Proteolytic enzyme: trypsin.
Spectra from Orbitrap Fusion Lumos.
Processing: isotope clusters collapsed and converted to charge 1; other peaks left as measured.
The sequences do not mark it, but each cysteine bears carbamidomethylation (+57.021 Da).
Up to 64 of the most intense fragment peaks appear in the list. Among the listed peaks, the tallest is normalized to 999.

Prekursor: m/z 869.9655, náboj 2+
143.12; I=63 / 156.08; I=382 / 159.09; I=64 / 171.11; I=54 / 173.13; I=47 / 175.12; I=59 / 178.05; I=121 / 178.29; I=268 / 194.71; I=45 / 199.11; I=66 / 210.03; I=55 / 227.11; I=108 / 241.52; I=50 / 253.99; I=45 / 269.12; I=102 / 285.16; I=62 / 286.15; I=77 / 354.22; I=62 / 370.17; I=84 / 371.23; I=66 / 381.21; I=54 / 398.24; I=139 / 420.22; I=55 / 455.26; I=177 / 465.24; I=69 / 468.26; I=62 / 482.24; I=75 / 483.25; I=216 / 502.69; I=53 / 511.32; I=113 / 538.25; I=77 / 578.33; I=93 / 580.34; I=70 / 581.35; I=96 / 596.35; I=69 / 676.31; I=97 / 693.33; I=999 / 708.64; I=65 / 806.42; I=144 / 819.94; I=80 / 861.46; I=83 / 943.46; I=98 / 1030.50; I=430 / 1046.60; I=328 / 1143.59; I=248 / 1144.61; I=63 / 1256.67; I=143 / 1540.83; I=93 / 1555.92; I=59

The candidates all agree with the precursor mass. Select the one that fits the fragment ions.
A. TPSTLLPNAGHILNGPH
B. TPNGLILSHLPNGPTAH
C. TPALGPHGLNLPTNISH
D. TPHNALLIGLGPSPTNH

Candidate B.

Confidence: high
Explained peaks:
- y1, 156.08
- a2, 171.11
- b2, 199.11
- y2, 227.11
- int(PNG), 269.12
- a3, 285.16
- b4, 370.17
- int(NGLI), 398.24
- a5, 455.26
- b5-H2O, 465.24
- y5, 482.24
- b5, 483.25
- b6-H2O, 578.33
- b6, 596.35
- y7-NH3, 676.31
- y7, 693.33
- y8, 806.42
- precursor-NH3^2, 861.46
- y9, 943.46
- y10, 1030.50
- b10, 1046.60
- y11, 1143.59
- y12, 1256.67
- y15, 1540.83